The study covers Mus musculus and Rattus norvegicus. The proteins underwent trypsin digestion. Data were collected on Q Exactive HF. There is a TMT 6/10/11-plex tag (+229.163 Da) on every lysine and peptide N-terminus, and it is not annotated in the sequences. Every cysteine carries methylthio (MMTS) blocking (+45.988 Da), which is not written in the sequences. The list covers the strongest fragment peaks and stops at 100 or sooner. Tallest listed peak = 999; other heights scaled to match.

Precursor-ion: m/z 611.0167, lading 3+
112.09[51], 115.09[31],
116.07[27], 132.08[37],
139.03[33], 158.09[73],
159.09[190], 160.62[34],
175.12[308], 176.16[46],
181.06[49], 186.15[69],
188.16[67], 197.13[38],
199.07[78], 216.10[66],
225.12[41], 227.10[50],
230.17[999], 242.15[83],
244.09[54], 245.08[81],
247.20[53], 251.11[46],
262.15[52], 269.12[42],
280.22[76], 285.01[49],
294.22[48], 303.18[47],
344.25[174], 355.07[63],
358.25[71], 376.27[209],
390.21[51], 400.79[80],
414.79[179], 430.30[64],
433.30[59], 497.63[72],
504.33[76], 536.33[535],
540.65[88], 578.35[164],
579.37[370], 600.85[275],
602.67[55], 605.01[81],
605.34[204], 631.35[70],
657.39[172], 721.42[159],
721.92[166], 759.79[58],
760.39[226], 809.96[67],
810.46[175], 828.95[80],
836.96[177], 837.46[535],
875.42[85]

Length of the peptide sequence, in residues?
The peptide is 11 residues long.

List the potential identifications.
KQLQDELQSQR, 99%

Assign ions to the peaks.
175.12: y1 +R, 303.18: y2 +Q, 390.21: y3 +S, 631.35: y5 +LQ, 760.39: y6 +E, 875.42: y7 +D, 294.22: b1^2 +K, 358.25: b2^2 +Q, 414.79: b3^2 +L, 536.33: b5^2 +QD, 600.85: b6^2 +E, 657.39: b7^2 +L, 721.42: b8^2 +Q, 158.09: y1-NH3, 605.01: parent-H2O^3, 605.34: parent-NH3^3, 112.09: R-NH3 immonium, 230.17: cleaved tag, 721.92: b8^2 isotope